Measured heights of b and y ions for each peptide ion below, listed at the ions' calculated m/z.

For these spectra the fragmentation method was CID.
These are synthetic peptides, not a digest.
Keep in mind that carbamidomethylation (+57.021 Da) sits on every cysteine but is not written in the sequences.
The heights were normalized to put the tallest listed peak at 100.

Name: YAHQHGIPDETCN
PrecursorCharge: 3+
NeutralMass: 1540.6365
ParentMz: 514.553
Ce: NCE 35
MZ: [235.108, 293.091, 319.146, 347.656, 372.167, 394.139, 404.198, 452.725, 500.225, 523.182, 574.760, 625.283, 637.284, 638.209, 654.275, 689.794, 694.306, 705.299, 735.261, 807.390, 1019.469, 1148.512]
rel: [1, 5, 1, 1, 1, 1, 6, 1, 1, 1, 12, 16, 1, 1, 1, 1, 1, 100, 1, 3, 1, 1]
label: ["b2", "y2", "b5++", "b6++", "b3", "y3", "b7++", "b8++", "b4", "y4", "b10++", "b11++", "b5", "y5", "y11++", "y12++", "b6", "b12++", "y6", "b7", "b9", "b10"]

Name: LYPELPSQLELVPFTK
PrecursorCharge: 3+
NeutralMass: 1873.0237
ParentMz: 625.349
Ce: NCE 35
MZ: [198.118, 246.644, 248.160, 277.155, 296.179, 352.721, 374.207, 395.229, 417.242, 492.282, 503.250, 581.329, 591.350, 616.334, 629.856, 686.398, 704.434, 713.387, 750.919, 800.419, 833.477, 928.477, 946.561, 1041.562, 1074.619, 1161.651, 1170.604, 1258.704, 1283.688, 1371.788, 1382.757, 1597.884]
rel: [1, 1, 1, 53, 1, 1, 2, 1, 2, 13, 2, 9, 15, 43, 1, 9, 15, 2, 3, 100, 14, 8, 3, 2, 1, 1, 2, 1, 1, 1, 1, 1]
label: ["y3++", "y4++", "y2", "b2", "y5++", "y6++", "b3", "y3", "y7++", "y4", "b4", "y10++", "y5", "b5", "y11++", "y12++", "y6", "b6", "y13++", "b7", "y7", "b8", "y8", "b9", "y9", "y10", "b10", "y11", "b11", "y12", "b12", "y14"]

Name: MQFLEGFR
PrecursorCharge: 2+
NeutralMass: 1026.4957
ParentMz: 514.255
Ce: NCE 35
MZ: [175.119, 254.629, 260.106, 311.171, 322.187, 379.209, 384.706, 407.175, 448.735, 508.251, 520.259, 621.336, 649.301, 706.323, 768.404, 853.391, 896.462]
rel: [1, 1, 31, 1, 2, 13, 1, 16, 4, 13, 1, 22, 6, 1, 100, 1, 6]
label: ["y1", "y4++", "b2", "y5++", "y2", "y3", "y6++", "b3", "y7++", "y4", "b4", "y5", "b5", "b6", "y6", "b7", "y7"]

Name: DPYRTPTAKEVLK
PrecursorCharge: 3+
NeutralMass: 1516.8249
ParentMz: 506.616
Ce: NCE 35
MZ: [147.113, 180.136, 213.087, 260.197, 308.705, 317.153, 344.224, 359.265, 376.150, 416.203, 443.274, 451.722, 488.308, 515.769, 532.251, 571.848, 580.291, 616.403, 629.825, 633.299, 653.380, 686.367, 687.440, 701.906, 730.352, 788.488, 831.400, 885.540, 902.437, 986.588, 1030.532, 1159.574]
rel: [8, 1, 8, 10, 11, 5, 15, 20, 12, 12, 27, 20, 70, 12, 17, 33, 29, 30, 32, 37, 100, 87, 43, 18, 4, 13, 10, 6, 19, 1, 2, 2]
label: ["y1", "y3++", "b2", "y2", "y5++", "b5++", "y6++", "y3", "b3", "b7++", "y8++", "b8++", "y4", "b9++", "b4", "y10++", "b10++", "y5", "b11++", "b5", "y11++", "b12++", "y6", "y12++", "b6", "y7", "b7", "y8", "b8", "y9", "b9", "b10"]

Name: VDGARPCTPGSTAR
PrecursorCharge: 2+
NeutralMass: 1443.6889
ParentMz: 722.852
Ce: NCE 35
MZ: [215.103, 246.156, 272.124, 343.161, 347.204, 425.198, 429.200, 434.236, 473.724, 491.257, 499.262, 506.237, 551.775, 587.293, 588.310, 596.315, 600.277, 615.804, 673.318, 689.358, 756.346, 849.388, 857.393, 946.441, 954.446, 1011.468, 1098.500, 1102.542, 1173.579, 1199.547, 1230.601, 1270.584]
rel: [1, 1, 1, 1, 1, 1, 1, 1, 1, 1, 2, 1, 1, 1, 3, 1, 1, 100, 1, 1, 1, 1, 1, 11, 1, 1, 1, 1, 1, 1, 1, 1]
label: ["b2", "y2", "b3", "b4", "y3", "y8++", "b8++", "y4", "y9++", "y5", "b5", "b10++", "y10++", "y11++", "y6", "b6", "b12++", "y12++", "y13++", "y7", "b7", "y8", "b8", "y9", "b9", "b10", "b11", "y10", "y11", "b12", "y12", "b13"]

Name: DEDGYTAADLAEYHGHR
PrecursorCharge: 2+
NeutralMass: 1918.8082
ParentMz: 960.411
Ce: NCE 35
MZ: [312.178, 360.104, 369.199, 417.125, 491.746, 506.258, 549.260, 580.189, 584.778, 620.297, 669.322, 670.821, 681.236, 752.273, 752.352, 776.315, 780.863, 798.364, 804.826, 823.310, 838.377, 869.401, 873.356, 902.898, 938.337, 982.485, 1051.422, 1097.512, 1122.459, 1168.549, 1239.587, 1251.501, 1340.634, 1414.564, 1503.698, 1551.623, 1560.719, 1608.645, 1675.746, 1745.704]
rel: [2, 1, 13, 3, 1, 23, 1, 5, 2, 4, 54, 20, 4, 15, 15, 1, 97, 43, 1, 9, 28, 56, 1, 58, 13, 100, 8, 59, 6, 62, 41, 8, 38, 4, 2, 23, 1, 6, 1, 16]
label: ["y2", "b3", "y3", "b4", "y8++", "y4", "y9++", "b5", "y10++", "y11++", "y5", "y12++", "b6", "b7", "y13++", "b14++", "y14++", "y6", "b15++", "b8", "y15++", "y7", "b16++", "y16++", "b9", "y8", "b10", "y9", "b11", "y10", "y11", "b12", "y12", "b13", "y13", "b14", "y14", "b15", "y15", "b16"]

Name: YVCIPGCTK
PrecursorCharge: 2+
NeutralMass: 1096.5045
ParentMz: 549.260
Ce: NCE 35
MZ: [233.110, 248.160, 263.139, 408.191, 418.194, 423.170, 465.213, 467.728, 536.254, 562.265, 633.307, 675.349, 690.328, 835.380, 850.359, 934.448, 951.406]
rel: [1, 1, 23, 1, 25, 35, 3, 3, 37, 100, 1, 29, 1, 98, 2, 2, 2]
label: ["y4++", "y2", "b2", "y3", "y7++", "b3", "y4", "y8++", "b4", "y5", "b5", "y6", "b6", "y7", "b7", "y8", "b8"]

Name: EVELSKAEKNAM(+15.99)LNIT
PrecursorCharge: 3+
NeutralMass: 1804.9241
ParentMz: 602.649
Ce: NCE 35
MZ: [229.118, 233.150, 347.193, 358.161, 379.208, 460.277, 471.245, 525.268, 564.798, 607.312, 624.834, 668.350, 673.835, 678.349, 686.372, 724.893, 730.377, 757.409, 787.398, 789.414, 792.392, 843.940, 886.452, 920.487, 1014.547, 1049.530, 1120.567, 1128.589, 1199.627]
rel: [2, 4, 1, 1, 1, 2, 1, 6, 2, 1, 1, 8, 2, 1, 1, 7, 6, 1, 28, 31, 1, 100, 1, 1, 1, 1, 1, 1, 1]
label: ["b2", "y2", "y3", "b3", "b7++", "y4", "b4", "y9++", "b10++", "y5", "y11++", "y12++", "b12++", "y6", "b6", "y13++", "b13++", "b7", "b14++", "y14++", "y7", "b15++", "b8", "y8", "b9", "y9", "y10", "b10", "b11"]

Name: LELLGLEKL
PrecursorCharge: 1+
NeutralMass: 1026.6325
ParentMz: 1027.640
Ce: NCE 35
MZ: [356.218, 389.239, 469.302, 502.324, 526.324, 559.345, 639.408, 672.429, 768.450, 785.513, 896.545, 914.556]
rel: [17, 6, 5, 10, 56, 50, 44, 40, 76, 100, 40, 35]
label: ["b3", "y3", "b4", "y4", "b5", "y5", "b6", "y6", "b7", "y7", "b8", "y8"]